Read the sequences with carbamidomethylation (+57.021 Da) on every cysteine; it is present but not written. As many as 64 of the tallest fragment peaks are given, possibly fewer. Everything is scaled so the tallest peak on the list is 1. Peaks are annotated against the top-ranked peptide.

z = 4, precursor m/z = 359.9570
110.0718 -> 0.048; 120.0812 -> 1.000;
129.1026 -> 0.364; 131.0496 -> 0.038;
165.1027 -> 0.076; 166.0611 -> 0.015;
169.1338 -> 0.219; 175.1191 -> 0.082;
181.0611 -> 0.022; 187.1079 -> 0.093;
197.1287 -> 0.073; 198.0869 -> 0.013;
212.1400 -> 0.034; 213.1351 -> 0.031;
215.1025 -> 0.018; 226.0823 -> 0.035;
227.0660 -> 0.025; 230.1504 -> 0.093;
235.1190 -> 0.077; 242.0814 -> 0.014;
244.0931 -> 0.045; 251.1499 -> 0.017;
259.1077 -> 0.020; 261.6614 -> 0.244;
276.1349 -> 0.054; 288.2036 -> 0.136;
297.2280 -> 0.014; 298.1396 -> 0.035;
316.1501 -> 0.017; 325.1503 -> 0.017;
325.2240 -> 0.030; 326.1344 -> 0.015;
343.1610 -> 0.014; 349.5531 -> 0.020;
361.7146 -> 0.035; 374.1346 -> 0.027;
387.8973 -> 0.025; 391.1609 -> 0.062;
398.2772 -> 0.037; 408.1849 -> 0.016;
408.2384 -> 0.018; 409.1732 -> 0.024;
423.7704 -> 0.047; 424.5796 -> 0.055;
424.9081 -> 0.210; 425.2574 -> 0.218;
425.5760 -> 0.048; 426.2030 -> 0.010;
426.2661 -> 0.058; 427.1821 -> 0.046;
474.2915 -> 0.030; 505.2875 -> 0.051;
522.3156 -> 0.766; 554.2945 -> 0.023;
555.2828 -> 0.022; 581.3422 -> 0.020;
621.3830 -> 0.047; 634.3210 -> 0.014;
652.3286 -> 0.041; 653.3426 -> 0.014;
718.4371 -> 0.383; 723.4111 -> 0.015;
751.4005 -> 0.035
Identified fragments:
* 110.0718 = H immonium
* 120.0812 = F immonium
* 169.1338 = int. PV-CO
* 175.1191 = y1
* 187.1079 = int. DV-CO
* 197.1287 = int. PV
* 212.1400 = int. TK-H2O
* 213.1351 = y3^2+
* 215.1025 = int. DV
* 230.1504 = int. TK
* 235.1190 = int. PH
* 244.0931 = int. QD
* 251.1499 = int. HL
* 259.1077 = b2-NH3
* 261.6614 = y4^2+
* 276.1349 = b2
* 288.2036 = y2
* 298.1396 = int. DVT-H2O
* 316.1501 = int. DVT
* 325.2240 = int. KPV
* 343.1610 = int. QDV
* 349.5531 = y9^3+
* 374.1346 = b3-NH3
* 387.8973 = y10^3+
* 391.1609 = b3
* 408.2384 = y3-NH3
* 423.7704 = y7^2+
* 474.2915 = y8^2+
* 505.2875 = y4-NH3
* 522.3156 = y4
* 581.3422 = y10^2+
* 621.3830 = y5
* 718.4371 = y6
Call: FQDVTKPVPHLR
Probability correct: 99%
Mods: none
Monoisotopic mass: 1435.7936 Da
Bond coverage: 10 of 11
Protein: Cyclin-dependent kinase 2 (CDK2, P24941)
Protein's organism: Homo sapiens
Neutral mass: 1435.799 Da
Residues whose order the peaks leave open: F1-Q2

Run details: The origin of the sample is Homo sapiens. Note that fragmentation was by HCD.